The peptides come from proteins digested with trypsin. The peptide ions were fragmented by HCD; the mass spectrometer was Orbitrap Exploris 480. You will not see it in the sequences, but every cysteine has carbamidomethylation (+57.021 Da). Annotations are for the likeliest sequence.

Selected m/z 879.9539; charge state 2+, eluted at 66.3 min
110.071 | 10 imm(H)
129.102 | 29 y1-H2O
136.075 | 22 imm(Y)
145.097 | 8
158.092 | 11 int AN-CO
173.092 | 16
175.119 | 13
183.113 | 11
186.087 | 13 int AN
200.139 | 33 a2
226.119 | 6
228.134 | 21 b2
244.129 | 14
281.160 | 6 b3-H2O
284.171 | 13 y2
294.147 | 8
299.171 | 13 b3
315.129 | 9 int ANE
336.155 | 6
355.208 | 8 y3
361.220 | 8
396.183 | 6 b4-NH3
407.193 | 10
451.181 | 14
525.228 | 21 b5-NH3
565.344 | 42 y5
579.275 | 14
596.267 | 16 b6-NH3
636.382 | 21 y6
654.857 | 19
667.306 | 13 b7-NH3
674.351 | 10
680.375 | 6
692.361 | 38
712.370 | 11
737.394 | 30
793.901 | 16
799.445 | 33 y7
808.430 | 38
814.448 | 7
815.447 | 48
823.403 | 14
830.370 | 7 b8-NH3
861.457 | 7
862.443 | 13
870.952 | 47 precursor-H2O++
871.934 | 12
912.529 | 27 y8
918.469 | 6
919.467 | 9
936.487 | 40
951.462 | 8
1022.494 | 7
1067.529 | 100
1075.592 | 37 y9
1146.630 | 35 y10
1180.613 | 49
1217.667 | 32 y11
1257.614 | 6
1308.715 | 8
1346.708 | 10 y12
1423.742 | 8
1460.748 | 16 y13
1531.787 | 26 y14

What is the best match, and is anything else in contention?
QVANEAAYLYAPLAHK 90%

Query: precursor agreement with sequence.
m/z (calc) = 879.9623; error = -9.6 ppm.